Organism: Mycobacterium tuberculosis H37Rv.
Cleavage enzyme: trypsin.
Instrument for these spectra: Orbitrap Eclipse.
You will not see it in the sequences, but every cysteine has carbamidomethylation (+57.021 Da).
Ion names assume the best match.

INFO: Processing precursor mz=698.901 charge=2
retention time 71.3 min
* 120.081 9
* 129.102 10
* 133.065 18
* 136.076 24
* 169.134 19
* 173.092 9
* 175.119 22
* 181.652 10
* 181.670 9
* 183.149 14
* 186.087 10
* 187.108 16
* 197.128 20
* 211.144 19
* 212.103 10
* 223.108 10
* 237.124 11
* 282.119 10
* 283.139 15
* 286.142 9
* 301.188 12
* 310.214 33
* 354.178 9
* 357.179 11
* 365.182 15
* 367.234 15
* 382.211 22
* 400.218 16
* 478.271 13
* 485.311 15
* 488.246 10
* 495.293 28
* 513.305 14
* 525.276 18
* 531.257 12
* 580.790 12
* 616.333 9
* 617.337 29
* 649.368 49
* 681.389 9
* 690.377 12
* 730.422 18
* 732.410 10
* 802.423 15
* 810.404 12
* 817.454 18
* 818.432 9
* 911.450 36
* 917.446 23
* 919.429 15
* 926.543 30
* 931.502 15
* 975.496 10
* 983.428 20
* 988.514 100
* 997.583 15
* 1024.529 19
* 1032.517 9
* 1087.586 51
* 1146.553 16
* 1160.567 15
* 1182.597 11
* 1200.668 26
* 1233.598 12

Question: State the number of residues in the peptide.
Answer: It has 15 residues.

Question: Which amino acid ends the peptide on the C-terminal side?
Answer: R = arginine.

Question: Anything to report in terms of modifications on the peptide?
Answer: No, none.

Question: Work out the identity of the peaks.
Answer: 175.119 is y1 +R, 617.337 is y7, 730.422 is y8 +L, 817.454 is y9 +S, 931.502 is y10 +N, 988.514 is y11 +G, 1087.586 is y12 +V, 1200.668 is y13 +L, 649.368 is y14²⁺ +P, 197.128 is b2 +VP, 310.214 is b3 +L, 169.134 is a2, 690.377 is precursor-NH3²⁺, 367.234 is int(PLVG)

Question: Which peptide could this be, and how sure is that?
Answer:
* VPLVGNSLGGGTAVR | 99%

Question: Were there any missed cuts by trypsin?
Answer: None were missed.

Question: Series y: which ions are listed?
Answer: y1, y7, y8, y9, y10, y11, y12, y13 and y14.

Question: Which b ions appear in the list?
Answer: b2 and b3.